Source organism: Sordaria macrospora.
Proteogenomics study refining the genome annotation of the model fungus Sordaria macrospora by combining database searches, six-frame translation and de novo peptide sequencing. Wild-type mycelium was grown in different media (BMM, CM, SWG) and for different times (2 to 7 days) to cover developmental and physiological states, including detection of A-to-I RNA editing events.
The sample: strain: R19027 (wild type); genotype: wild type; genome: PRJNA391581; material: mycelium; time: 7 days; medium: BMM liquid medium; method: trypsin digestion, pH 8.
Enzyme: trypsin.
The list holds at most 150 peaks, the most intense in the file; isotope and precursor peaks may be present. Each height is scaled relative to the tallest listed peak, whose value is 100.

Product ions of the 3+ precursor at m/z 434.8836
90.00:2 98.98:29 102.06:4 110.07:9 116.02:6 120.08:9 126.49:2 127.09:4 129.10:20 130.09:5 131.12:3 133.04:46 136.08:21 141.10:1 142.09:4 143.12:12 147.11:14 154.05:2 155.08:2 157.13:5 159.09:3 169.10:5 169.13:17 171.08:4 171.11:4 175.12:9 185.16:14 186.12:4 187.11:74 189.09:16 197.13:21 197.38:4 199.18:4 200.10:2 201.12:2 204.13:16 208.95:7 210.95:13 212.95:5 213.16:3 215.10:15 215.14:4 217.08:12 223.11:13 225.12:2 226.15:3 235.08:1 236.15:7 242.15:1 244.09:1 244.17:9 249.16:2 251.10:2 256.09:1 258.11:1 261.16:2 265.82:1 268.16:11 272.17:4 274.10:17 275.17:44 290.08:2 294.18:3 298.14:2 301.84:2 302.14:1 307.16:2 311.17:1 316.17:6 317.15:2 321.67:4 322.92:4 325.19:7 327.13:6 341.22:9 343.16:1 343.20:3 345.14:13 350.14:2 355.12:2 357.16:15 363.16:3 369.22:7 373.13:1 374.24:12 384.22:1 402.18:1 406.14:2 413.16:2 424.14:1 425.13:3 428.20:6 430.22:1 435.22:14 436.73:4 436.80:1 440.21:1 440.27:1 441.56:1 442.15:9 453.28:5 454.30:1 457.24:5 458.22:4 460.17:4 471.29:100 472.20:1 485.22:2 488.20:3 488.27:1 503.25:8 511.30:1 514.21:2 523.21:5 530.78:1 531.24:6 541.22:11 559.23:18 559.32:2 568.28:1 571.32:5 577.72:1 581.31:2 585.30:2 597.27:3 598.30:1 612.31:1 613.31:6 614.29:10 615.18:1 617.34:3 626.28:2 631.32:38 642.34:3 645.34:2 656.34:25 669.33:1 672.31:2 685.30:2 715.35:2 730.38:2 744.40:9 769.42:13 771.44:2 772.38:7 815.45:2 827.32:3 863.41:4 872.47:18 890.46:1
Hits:
- DVSEGAIC[Carbamidomethyl]PVAGK - near certain, 99%
PTMs: carbamidomethylation on C8
Chemical formula: C54H91N15O20S
Calculated monoisotopic mass: 1301.6286 Da
Matched intensity: 59%
Backbone bonds with an ion: 11 of 12
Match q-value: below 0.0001
Organism: Sordaria macrospora
Neutral mass: 1301.629 Da
Residues whose order the peaks leave open: D1-V2
Fragment matches:
102.06	imm E
129.10	y1-H2O
130.09	y1-NH3
133.04	imm C(cam)
143.12	int. VA-CO
147.11	y1
169.13	int. PV-CO
171.11	int. VA
186.12	y2-H2O
187.11	a2
189.09	int. SE-CO
197.13	int. PV
204.13	y2
215.10	b2
217.08	int. SE
236.15	y5^2
242.15	int. GAI
256.09	int. SEG-H2O
268.16	int. PVA
274.10	int. SEG
275.17	y3
302.14	b3
316.17	y6^2
325.19	int. PVAG
345.14	int. SEGA
357.16	int. C[Carbamidomethyl]PV
374.24	y4
413.16	b4-H2O
428.20	int. C[Carbamidomethyl]PVA
471.29	y5
488.20	b5
531.24	a6
541.22	b6-H2O
559.23	b6
585.30	y12-H2O^2
614.29	y6-NH3
631.32	y6
672.31	b7
744.40	y7
815.45	y8
872.47	y9